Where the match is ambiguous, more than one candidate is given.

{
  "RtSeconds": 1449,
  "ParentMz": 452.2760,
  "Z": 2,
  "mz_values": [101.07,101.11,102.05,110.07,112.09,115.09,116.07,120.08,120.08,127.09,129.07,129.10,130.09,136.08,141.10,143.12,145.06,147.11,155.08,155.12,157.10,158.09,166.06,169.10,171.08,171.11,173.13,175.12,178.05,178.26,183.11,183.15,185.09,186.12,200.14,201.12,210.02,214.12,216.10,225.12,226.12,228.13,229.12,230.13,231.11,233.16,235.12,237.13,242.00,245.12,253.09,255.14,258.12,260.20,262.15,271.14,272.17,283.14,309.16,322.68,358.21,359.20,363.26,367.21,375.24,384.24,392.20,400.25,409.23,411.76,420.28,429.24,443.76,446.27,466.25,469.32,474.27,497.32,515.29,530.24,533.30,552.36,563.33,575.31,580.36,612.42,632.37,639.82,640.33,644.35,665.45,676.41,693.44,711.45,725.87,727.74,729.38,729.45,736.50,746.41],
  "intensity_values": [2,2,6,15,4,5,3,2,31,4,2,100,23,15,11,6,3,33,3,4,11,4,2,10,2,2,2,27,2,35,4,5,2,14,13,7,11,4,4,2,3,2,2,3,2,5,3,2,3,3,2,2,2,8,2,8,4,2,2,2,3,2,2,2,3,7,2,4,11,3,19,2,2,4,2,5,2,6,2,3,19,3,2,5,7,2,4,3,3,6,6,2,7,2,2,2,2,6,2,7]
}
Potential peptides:
  NLRIM[Oxidation]LK (very high, 98%)
Elemental formula: C39H74N12O10S
Monoisotopic mass: 902.5372 Da
Share of listed intensity explained: 37%
Bond coverage: 5 of 6
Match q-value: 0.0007
Protein: Large ribosomal subunit protein uL4 (RPL4, P36578)
Order not shown by the fragments: N1-L2
Assigned peaks:
- 101.11: imm K
- 112.09: imm R-NH3
- 129.10: y1-H2O
- 130.09: y1-NH3
- 147.11: y1
- 200.14: a2
- 228.13: b2
- 260.20: y2
- 322.68: b5^2+
- 367.21: b3-NH3
- 384.24: b3
- 420.28: precursor-CH4SO^2+
- 443.76: precursor-NH3^2+
- 469.32: a4
- 497.32: b4
- 580.36: b5-CH4SO
- 612.42: y5-CH4SO
- 644.35: b5
- 676.41: y5
- 693.44: b6-CH4SO

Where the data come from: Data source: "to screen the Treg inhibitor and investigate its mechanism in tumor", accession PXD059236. The sample analysed here came from Homo sapiens. Experimental condition: strain: HEK293T expressing RUNX1-Clu-Myc; genotype: overexpression of RUNX1-Clu-Myc; treatment: MG132 then Lanatoside C; dose: MG132 5 µM; time: MG132 1 h, then Lanatoside C 6 h. Cleaved with trypsin. For these measurements the instrument was Orbitrap Fusion Lumos and fragmentation was done by HCD.